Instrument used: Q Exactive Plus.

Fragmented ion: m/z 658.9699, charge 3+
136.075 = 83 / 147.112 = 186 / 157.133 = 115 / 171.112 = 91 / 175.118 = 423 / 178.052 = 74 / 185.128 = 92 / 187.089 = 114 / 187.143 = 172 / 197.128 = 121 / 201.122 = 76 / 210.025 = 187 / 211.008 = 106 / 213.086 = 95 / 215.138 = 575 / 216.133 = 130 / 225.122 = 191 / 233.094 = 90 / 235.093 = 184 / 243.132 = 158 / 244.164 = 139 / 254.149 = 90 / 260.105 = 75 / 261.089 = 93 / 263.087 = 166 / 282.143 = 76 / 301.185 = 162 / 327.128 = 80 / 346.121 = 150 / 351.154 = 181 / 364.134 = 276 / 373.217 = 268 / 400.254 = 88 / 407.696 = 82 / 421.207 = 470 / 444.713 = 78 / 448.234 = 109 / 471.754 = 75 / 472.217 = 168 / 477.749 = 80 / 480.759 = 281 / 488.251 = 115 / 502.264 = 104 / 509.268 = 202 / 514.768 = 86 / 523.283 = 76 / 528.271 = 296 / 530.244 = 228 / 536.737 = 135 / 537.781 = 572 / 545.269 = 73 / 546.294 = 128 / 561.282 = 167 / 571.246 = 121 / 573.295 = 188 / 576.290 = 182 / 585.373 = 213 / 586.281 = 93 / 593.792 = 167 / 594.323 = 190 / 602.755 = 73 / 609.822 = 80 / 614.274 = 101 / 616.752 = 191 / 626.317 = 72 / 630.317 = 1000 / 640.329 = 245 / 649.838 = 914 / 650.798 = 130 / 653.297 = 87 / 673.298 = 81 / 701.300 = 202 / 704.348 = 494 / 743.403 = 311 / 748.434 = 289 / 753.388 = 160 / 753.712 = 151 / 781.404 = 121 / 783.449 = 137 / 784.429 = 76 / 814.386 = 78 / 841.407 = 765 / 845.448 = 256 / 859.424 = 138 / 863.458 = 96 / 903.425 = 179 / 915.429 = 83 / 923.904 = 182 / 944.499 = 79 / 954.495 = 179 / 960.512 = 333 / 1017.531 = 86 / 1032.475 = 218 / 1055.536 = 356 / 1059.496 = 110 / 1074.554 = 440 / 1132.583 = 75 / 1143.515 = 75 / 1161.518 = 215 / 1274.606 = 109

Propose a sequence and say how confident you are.
KSC[Carbamidomethyl]STHLEEC[Carbamidomethyl]LGAEPTR
Confidence: confident

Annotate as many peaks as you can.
{"175.118": "y1", "373.217": "y3", "502.264": "y4", "573.295": "y5", "630.317": "y6", "743.403": "y7", "903.425": "y8", "1032.475": "y9", "1161.518": "y10", "1274.606": "y11", "923.904": "y16^2", "216.133": "b2", "701.300": "b6", "351.154": "b6^2", "814.386": "b7", "407.696": "b7^2", "472.217": "b8^2", "536.737": "b9^2", "616.752": "b10^2", "673.298": "b11^2", "1143.515": "y10-H2O", "653.297": "precursor-NH3^3"}

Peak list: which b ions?
b2, b6, b7, b8, b9, b10 and b11.

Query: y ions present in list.
y1, y3, y4, y5, y6, y7, y8, y9, y10, y11 and y16.